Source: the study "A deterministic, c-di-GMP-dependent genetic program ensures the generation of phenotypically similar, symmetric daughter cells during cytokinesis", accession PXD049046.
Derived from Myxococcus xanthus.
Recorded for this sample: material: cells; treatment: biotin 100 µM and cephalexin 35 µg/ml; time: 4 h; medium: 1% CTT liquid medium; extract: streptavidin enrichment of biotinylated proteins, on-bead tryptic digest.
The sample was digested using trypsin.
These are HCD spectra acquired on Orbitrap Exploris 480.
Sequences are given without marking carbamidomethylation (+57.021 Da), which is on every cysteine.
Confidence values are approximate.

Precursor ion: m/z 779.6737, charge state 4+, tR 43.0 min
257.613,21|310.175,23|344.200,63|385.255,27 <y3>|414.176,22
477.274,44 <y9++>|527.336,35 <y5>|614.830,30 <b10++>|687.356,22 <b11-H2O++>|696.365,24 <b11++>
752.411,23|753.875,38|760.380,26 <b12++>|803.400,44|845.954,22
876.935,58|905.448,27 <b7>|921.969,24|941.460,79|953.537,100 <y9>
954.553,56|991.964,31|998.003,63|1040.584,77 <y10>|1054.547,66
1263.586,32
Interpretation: QNHHLFQPLLYQVATATLSPSEIAAPLR (probable)
Mass error: +1.4 ppm
Intensity explained: 38%
Bond coverage: 8 of 27